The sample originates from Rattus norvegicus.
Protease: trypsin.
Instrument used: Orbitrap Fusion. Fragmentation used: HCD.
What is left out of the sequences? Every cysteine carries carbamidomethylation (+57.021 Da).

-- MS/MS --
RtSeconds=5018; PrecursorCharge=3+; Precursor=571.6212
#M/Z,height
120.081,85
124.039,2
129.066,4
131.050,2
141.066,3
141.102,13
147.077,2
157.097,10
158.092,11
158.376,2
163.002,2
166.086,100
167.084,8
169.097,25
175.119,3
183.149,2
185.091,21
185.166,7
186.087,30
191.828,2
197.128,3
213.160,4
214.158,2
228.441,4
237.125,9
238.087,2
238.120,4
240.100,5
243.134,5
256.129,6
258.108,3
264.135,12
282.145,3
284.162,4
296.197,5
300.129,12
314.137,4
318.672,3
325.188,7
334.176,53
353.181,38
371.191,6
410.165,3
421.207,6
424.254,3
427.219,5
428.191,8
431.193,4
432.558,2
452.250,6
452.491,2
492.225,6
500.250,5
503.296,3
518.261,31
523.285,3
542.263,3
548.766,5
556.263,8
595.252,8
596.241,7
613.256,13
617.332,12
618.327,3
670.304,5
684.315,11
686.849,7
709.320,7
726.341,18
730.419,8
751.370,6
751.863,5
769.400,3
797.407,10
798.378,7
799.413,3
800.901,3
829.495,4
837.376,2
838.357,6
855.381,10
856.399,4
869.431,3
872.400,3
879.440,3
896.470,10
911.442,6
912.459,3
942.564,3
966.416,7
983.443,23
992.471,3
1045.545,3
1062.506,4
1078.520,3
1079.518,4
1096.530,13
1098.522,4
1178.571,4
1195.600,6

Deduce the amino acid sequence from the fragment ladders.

The precursor, m/z 571.6212 with charge state 3+, has neutral mass 1711.842 Da.

y-ion ladder, read starting at the C-terminus, from H2O plus a proton (19.018):
y1 166.086: +147.068 = F
y2 237.125: +71.039 = A
y3 334.176: +97.051 = P
y4 421.207: +87.031 = S
y5 518.261: +97.054 = P
y6 617.332: +99.071 = V
y7 730.419: +113.087 = L/I
From the final y ion to the whole peptide (MH+): 982.43 = a gap, not read here

b fragments, read from the N-terminus, starting with one proton (1.007):
b2 186.087: +185.080 = a gap, perhaps A + N, or G + Q
b3 300.129: +114.042 = N
b 613.256: +313.127 = a gap, not read here
b 726.341: +113.085 = L/I
b 855.381: +129.040 = E
b 983.443: +128.062 = Q
b 1096.530: +113.087 = L/I
b 1195.600: +99.070 = V

Together the steps give [gap 185.080]N[gap 313.127]LEQLVPSPAF, with each open stretch written as its mass. L stands for leucine or isoleucine, which have the same mass.

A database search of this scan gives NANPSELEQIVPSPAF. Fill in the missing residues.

185.080 = NA (calculated 185.080)
313.127 = PSE (calculated 313.127)
Peptide mass: 1711.842 Da (calculated).

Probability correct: 0.99
Identified fragments: immonium F at 120.081; internal-PA-CO at 141.102; internal-PS-CO at 157.097; a2 at 158.092; y1 at 166.086; internal-PA at 169.097; internal-PS at 185.091; internal-IV-CO at 185.166; b2 at 186.087; internal-VP at 197.128; internal-IV at 213.160; y2 at 237.125; internal-SPA-H2O at 238.120; internal-EQ-H2O at 240.100; internal-EL at 243.134; internal-SPA at 256.129; internal-EQ at 258.108; internal-PSP-H2O at 264.135; internal-PSP at 282.145; internal-VPS at 284.162; b3 at 300.129; internal-PSE at 314.137; y3 at 334.176; internal-PSPA at 353.181; internal-LEQ at 371.191; y4 at 421.207; internal-PSEL at 427.219; y5-H2O at 500.250; y5 at 518.261; internal-PSELE at 556.263; b6-H2O at 595.252; b6-NH3 at 596.241; b6 at 613.256; y6 at 617.332; b7-NH3 at 709.320; b7 at 726.341; y7 at 730.419; b8-H2O at 837.376; b8-NH3 at 838.357; b8 at 855.381; b9-NH3 at 966.416; b9 at 983.443; b10-H2O at 1078.520; b10-NH3 at 1079.518; b10 at 1096.530; b11-NH3 at 1178.571; b11 at 1195.600